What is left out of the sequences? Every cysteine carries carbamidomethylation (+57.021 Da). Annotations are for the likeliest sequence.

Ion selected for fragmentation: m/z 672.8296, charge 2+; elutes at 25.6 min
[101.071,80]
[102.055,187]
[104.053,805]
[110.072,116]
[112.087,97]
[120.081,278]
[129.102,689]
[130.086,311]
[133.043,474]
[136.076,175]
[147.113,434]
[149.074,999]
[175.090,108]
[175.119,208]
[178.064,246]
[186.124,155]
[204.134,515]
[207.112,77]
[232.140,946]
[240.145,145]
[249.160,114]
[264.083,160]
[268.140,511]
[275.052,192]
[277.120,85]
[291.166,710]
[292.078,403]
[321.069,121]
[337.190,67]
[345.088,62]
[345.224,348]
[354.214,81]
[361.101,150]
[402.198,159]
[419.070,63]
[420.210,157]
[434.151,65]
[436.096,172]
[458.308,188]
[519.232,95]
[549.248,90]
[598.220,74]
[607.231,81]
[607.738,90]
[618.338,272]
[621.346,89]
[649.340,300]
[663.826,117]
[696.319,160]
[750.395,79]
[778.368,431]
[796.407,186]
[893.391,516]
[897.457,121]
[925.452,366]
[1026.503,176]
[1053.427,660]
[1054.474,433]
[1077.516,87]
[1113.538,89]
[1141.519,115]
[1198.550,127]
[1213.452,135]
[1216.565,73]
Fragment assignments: y(1) = 147.113, y(2) = 204.134, y(3) = 291.166, y(4) = 420.210, y(5) = 549.248, y(6) = 696.319, y(10) = 1077.516, b(2) = 268.140, b(6) = 649.340, b(7) = 796.407, b(8) = 925.452, b(10) = 1141.519, b(11) = 1198.550, y(1)-H2O = 129.102, y(1)-NH3 = 130.086, y(2)-H2O = 186.124, y(4)-H2O = 402.198, b(5)-NH3 = 519.232, a(2) = 240.145, a(6) = 621.346, a(8) = 897.457, a(10) = 1113.538, p-H2O++ = 663.826, imm Q = 101.071, imm E = 102.055, imm R-NH3 = 112.087, imm F = 120.081
Proposed peptide: [Gln->pyro-Glu]-QRPNGIFEESGK
Assignment confidence: 99%
Molecular formula: C58H89N17O20 | Calculated mass: 1343.6470 Da | Error: -1.7 ppm | Cleavages seen: 7 of 11 | Species: Salmo salar
Probable co-eluting peptide: MCCDCCLLGR [z=2] - y(1) = 175.119, y(2) = 232.140, b(2) = 292.078, y(3) = 345.224, y(4) = 458.308, y(5) = 618.338, y(6) = 778.368, y(7) = 893.391, y(8) = 1053.427, y(9) = 1213.452

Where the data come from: Sampled organism(s): Salmo salar. The sample: material: blood serum. The sample was digested using trypsin. Measured on Q Exactive (HCD).